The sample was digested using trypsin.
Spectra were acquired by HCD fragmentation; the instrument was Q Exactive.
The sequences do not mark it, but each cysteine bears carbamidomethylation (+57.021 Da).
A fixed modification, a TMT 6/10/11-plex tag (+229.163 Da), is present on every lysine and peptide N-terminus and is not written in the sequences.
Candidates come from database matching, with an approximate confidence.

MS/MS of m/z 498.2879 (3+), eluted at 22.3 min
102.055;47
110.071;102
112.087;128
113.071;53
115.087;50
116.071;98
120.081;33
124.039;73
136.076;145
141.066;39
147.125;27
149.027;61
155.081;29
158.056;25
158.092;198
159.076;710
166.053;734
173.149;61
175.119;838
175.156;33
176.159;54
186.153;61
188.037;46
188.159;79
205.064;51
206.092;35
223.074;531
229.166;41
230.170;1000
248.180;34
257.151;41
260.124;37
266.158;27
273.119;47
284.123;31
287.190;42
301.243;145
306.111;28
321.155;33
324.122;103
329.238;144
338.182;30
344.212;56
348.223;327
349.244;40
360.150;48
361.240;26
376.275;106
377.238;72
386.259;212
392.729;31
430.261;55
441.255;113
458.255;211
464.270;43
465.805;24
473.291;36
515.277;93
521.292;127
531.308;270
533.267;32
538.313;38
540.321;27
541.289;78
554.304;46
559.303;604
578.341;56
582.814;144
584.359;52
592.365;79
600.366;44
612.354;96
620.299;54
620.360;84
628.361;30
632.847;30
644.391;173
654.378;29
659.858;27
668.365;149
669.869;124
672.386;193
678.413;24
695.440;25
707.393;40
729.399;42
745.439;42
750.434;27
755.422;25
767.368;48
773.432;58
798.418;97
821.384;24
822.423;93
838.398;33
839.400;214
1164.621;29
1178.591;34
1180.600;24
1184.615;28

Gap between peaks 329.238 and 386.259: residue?
With a residue mass of 57.021, glycine (G) matches the gap of 57.021.

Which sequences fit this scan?
VGPEADKYR
Confidence in the match: high, 98%

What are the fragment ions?
102.055 E immonium, 112.087 R-NH3 immonium, 136.076 Y immonium, 158.092 y1-NH3, 175.119 y1, 230.170 whole tag, 284.123 int(GPE), 301.243 a1, 321.155 y2-NH3, 329.238 b1, 338.182 y2, 348.223 y3 2+, 386.259 b2, 441.255 y5 2+, 554.304 y7 2+, 578.341 b7 2+, 582.814 y8 2+, 584.359 a4, 612.354 b4, 678.413 y3-NH3, 695.440 y3, 707.393 int(ADKY), 798.418 b6, 1164.621 y8

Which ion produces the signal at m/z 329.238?
m/z 329.238 corresponds to b1, i.e. the first residue (V), charge 1+.

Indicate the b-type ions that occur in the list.
b1, b2, b4, b6 and b7.